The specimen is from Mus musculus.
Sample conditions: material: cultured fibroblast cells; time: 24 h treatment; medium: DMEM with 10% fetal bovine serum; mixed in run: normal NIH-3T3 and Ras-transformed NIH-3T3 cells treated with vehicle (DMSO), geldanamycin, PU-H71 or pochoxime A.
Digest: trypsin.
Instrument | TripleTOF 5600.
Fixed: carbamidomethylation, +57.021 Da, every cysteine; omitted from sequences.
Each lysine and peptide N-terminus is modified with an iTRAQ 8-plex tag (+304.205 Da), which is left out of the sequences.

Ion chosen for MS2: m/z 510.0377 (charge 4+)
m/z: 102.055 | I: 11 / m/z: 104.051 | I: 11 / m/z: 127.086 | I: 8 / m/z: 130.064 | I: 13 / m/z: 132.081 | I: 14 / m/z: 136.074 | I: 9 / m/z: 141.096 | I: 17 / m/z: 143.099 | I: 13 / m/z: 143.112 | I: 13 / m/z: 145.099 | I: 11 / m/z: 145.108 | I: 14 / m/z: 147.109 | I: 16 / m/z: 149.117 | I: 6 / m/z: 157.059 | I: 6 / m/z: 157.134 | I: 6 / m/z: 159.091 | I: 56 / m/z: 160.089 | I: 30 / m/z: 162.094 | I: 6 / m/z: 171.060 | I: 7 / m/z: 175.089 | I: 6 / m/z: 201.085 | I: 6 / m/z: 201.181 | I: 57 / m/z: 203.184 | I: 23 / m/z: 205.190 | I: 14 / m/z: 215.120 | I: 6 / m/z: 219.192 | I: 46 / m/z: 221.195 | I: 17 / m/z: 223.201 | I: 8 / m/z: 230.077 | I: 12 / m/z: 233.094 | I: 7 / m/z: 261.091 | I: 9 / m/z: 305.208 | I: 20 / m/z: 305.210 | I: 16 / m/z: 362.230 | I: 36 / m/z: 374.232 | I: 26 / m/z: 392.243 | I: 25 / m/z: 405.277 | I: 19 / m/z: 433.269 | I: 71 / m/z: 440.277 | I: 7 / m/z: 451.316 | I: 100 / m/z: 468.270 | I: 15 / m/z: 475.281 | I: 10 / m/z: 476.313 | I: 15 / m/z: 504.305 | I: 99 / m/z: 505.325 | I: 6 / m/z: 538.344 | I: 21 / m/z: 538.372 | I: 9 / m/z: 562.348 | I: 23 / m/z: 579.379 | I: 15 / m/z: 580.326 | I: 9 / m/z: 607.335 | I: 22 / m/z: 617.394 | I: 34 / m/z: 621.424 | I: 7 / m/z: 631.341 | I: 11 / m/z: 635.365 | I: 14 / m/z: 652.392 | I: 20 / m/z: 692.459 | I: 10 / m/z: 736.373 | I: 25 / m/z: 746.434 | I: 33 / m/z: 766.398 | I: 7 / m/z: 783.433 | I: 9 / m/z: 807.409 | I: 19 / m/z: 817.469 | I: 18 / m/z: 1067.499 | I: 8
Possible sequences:
* GAAIEALNDGELQK	99%
Molecular formula: C74[13C]14H149N23[15N]2O29 | Precursor error: -7.2 ppm | Matched intensity: 40% | From protein: Hsc70-interacting protein (St13, Q99L47) | Protein positions: 118-131 | Species: Mus musculus | Neutral mass: 2036.122 Da | Residues the ladder does not order: L7-E11
Annotation: 451.316 y1, 579.379 y2, 692.459 y3, 362.230 b1, 433.269 b2, 504.305 b3, 617.394 b4, 746.434 b5, 817.469 b6, 562.348 y2-NH3, 405.277 a2, 476.313 a3, 102.055 imm(E), 305.210 intact tag